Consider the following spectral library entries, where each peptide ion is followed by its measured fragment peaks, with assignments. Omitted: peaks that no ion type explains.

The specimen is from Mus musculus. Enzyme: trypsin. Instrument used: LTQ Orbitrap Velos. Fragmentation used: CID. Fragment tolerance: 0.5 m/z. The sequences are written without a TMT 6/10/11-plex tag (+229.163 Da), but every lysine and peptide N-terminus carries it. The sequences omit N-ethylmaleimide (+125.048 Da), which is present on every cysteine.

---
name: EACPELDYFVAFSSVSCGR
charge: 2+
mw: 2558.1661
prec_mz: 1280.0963
ions:
  430.26: 0.09  # b2
  630.33: 0.09  # a3
  658.30: 0.29  # b3
  659.39: 0.11  # b3 iso1
  820.35: 0.14  # y7
  821.39: 0.06  # y7 iso1
  856.48: 0.05  # a5
  884.37: 0.19  # b5
  885.29: 0.11  # b5 iso1
  967.44: 0.12  # y8
  968.40: 0.08  # y8 iso1
  997.40: 0.11  # b6
  998.47: 0.05  # b6 iso1
  1038.43: 0.30  # y9
  1039.42: 0.23  # y9 iso1
  1112.46: 1.00  # b7
  1113.44: 0.70  # b7 iso1
  1137.51: 0.15  # y10
  1138.45: 0.12  # y10 iso1
  1258.54: 0.06  # b8-NH3
  1422.62: 0.13  # b9
  1447.60: 0.71  # y12
  1521.65: 0.16  # b10
  1562.67: 0.12  # y13
  1592.63: 0.09  # b11
  1675.80: 0.08  # y14
  1901.70: 0.22  # y16
Posterior probability: 0.99

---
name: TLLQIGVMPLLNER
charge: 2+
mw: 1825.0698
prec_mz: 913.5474
ions:
  331.19: 0.19  # b1
  416.33: 0.11  # a2
  444.38: 0.42  # b2
  445.40: 0.16  # b2 iso1
  557.40: 0.45  # b3
  685.48: 0.92  # b4
  741.38: 0.55  # y6
  798.57: 0.60  # b5
  855.58: 0.49  # b6
  856.58: 0.34  # b6 iso1
  872.40: 0.36  # y7
  926.62: 0.10  # a7
  954.55: 0.52  # b7
  971.57: 0.19  # y8
  1028.51: 1.00  # y9
  1085.63: 0.49  # b8
  1141.61: 0.45  # y10
  1252.69: 0.16  # y11-NH3
  1269.62: 0.30  # y11
  1382.80: 0.19  # y12
Posterior probability: 0.99

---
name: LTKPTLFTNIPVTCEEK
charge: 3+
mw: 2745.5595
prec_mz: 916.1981
ions:
  376.31: 0.02  # y1
  500.31: 0.02  # b5²⁺
  505.39: 0.02  # y2
  580.58: 0.10  # y7²⁺
  634.30: 0.02  # y3
  681.06: 0.07  # b8²⁺
  737.87: 0.39  # b9²⁺
  794.77: 1.00  # b10²⁺
  843.05: 0.03  # b11²⁺
  862.40: 0.07  # y4
  863.34: 0.02  # y4 iso1
  892.74: 0.04  # b12²⁺
  943.35: 0.04  # b13²⁺
  963.46: 0.10  # y5
  964.48: 0.06  # y5 iso1
  1062.53: 0.04  # y6
  1063.66: 0.03  # y6 iso1
  1121.89: 0.04  # b15²⁺
  1159.54: 0.61  # y7
  1160.51: 0.41  # y7 iso1
  1259.75: 0.04  # b7
  1272.60: 0.03  # y8
  1273.55: 0.03  # y8 iso1
  1386.64: 0.02  # y9
  1387.61: 0.02  # y9 iso1
  1587.87: 0.06  # b10
  1588.99: 0.07  # b10 iso1
Posterior probability: 0.99

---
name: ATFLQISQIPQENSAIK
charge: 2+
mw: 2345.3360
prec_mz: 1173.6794
ions:
  376.35: 0.05  # y1
  489.41: 0.05  # y2
  662.43: 0.11  # b4
  761.46: 0.07  # y5
  790.48: 0.27  # b5
  890.46: 0.05  # y6
  903.47: 0.23  # b6
  990.56: 0.09  # b7
  1098.56: 0.05  # y8-NH3
  1100.54: 0.14  # b8-H2O
  1101.60: 0.20  # b8-NH3
  1102.61: 0.09  # b8-NH3 iso1
  1115.55: 1.00  # y8
  1118.57: 0.31  # b8
  1228.60: 0.12  # y9
  1231.61: 0.52  # b9
  1443.72: 0.14  # y11
  1557.76: 0.11  # a12
Posterior probability: 0.99

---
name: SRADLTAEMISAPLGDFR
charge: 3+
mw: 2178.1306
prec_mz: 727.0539
ions:
  322.16: 0.28  # y2
  330.21: 0.17  # b4²⁺
  473.18: 0.11  # b2 or b7²⁺
  537.23: 0.32  # b8²⁺
  602.95: 0.51  # b9²⁺
  659.49: 0.51  # b10²⁺
  693.93: 0.39  # b11-H2O²⁺
  702.89: 0.27  # b11²⁺
  704.35: 0.47  # y6
  738.44: 0.13  # b12²⁺
  775.30: 0.39  # y7
  862.43: 0.38  # y8
  863.44: 0.07  # y8 iso1
  929.54: 1.00  # b16²⁺
  944.61: 0.06  # b7
  975.47: 0.12  # y9
  976.52: 0.06  # y9 iso1
  1106.53: 0.05  # y10
  1204.51: 0.09  # b9
  1475.69: 0.07  # b12
Posterior probability: 0.99